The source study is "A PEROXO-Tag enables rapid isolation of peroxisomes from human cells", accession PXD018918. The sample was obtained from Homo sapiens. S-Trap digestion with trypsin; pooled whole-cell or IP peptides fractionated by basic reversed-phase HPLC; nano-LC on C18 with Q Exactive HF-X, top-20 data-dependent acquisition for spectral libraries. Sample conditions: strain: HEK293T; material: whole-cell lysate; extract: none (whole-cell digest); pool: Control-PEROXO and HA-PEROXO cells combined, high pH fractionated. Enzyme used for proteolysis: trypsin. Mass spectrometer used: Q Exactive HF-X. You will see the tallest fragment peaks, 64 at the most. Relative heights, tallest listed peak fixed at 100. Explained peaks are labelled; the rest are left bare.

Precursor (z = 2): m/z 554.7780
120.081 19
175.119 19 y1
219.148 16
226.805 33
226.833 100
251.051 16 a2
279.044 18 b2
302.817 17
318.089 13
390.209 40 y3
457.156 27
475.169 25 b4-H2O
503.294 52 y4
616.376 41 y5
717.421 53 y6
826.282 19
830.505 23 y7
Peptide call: EC[Methylthio]LTLLSQR (99%)
Chemical formula: C45H81N13O15S2 | Error: -0.2 ppm | Explained intensity: 54% | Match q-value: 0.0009 | Taxon: Homo sapiens | Residues the ladder does not order: E1-C2, S7-Q8